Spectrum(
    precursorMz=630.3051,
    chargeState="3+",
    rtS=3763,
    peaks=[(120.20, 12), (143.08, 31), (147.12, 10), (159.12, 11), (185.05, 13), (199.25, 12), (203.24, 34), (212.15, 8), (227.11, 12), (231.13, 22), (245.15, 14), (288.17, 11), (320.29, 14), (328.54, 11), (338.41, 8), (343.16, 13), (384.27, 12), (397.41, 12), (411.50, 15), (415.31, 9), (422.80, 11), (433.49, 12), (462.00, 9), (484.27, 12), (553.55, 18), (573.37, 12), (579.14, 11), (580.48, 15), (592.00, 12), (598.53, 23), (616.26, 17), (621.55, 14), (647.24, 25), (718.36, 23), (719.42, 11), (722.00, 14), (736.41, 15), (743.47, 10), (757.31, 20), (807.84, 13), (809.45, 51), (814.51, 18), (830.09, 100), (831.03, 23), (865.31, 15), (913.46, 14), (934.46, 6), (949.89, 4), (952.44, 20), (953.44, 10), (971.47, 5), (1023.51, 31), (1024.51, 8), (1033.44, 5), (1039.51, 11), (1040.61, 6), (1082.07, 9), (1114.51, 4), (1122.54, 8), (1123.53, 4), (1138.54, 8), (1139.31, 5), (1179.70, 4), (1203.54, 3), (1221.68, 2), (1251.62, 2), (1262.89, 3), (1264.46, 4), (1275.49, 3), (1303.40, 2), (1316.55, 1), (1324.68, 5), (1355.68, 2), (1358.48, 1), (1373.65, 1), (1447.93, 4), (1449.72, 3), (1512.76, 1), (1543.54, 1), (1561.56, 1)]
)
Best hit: TEPNMH(cam)VASFAYSHIK
Posterior probability: 0.70
Alternative assignments: TEPNM(cam)HVASFAYSHIK, probability 0.10; (cam)-TEPNMHVASFAYSHIK, probability 0.05
Positional isomers that this scan does not fully resolve.
Peak identities, assuming the first: 120.20 imm(F), 147.12 y1+, 199.25 y3++, 203.24 a2+, 231.13 b2+, 384.27 b6++, 484.27 y4+, 647.24 y5+, 718.36 y6+, 719.42 y6+ isotope, 830.09 y14++, 865.31 y7+, 934.46 y8-H2O+, 952.44 y8+, 953.44 y8+ isotope, 1023.51 y9+, 1122.54 y10+, 1123.53 y10+ isotope, 1316.55 y11+

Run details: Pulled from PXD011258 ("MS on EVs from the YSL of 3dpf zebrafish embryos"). Sample: Danio rerio. Experimental condition: material: extracellular vesicles. Digestion protease: trypsin. Mass spectrometer: LTQ Orbitrap. Fragmentation method: HCD. Fragment m/z values are accurate only to about 0.5.